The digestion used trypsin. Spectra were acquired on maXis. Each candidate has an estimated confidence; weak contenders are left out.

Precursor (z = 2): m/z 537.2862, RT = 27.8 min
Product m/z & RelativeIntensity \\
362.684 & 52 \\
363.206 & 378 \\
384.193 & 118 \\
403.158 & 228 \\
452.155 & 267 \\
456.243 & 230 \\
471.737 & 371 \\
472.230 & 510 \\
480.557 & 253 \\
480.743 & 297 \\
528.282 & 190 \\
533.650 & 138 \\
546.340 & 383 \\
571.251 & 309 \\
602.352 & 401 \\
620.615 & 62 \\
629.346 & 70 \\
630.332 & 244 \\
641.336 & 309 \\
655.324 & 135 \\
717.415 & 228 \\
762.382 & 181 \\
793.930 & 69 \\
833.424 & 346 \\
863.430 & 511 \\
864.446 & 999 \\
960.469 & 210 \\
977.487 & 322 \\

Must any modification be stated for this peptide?
Yes. Modification entry: carbamidomethylation on C4.

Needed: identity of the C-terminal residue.
Lysine, i.e. K.

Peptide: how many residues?
9 residues long.

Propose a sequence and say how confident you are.
LPTC(+57.02)VEQVK - very strong

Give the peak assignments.
863.430 is y7, 472.230 is b4, 602.352 is y5, 471.737 is y8-H2O^2, 480.743 is y8^2, 456.243 is int VEQV, 960.469 is y8, 528.282 is precursor-H2O^2, 762.382 is y6

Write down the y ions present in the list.
y5, y6, y7 and y8.

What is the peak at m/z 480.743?
The ion at m/z 480.743 is y8^2, corresponding to the last 8 residues (PTCVEQVK), charge 2+.

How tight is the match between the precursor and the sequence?
The expected m/z is 537.2866, making the error -0.8 ppm.